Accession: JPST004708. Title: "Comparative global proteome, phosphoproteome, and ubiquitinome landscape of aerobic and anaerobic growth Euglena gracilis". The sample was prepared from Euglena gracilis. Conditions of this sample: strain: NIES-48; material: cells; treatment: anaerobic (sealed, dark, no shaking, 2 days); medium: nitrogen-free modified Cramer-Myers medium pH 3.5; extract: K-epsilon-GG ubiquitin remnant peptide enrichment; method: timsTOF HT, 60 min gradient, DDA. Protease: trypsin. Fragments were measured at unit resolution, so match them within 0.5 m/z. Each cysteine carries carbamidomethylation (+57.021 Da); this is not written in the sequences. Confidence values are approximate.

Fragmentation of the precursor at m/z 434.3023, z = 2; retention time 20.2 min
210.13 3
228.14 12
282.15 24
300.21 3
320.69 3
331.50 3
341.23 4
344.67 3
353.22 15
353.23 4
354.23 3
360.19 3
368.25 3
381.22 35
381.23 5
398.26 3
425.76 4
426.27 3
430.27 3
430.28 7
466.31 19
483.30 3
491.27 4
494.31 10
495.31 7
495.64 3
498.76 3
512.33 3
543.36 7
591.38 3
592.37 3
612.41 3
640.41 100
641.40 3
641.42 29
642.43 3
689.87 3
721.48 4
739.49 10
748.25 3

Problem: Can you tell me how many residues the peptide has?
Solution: The peptide has 8 residues.

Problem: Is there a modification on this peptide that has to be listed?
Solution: No modification to report.

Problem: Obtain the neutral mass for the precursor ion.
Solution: Neutral mass: 866.590 Da; formula: (m/z − 1.00728) × 2.

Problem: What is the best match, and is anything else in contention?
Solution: KVPLAVLK [99%]

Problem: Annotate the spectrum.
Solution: b2-H2O 210.13; b2 228.14; y6²⁺ 320.69; y3-H2O 341.23; y4 430.28; b5-H2O 491.27; y5 543.36; b6-NH3 591.38; y6 640.41; y6+i 641.40; b7 721.48; y7 739.49

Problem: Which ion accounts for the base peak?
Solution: The ion y6 gives the peak at m/z 640.41; it corresponds to the last 6 residues (PLAVLK), charge 1+.

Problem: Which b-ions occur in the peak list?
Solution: b2 and b7.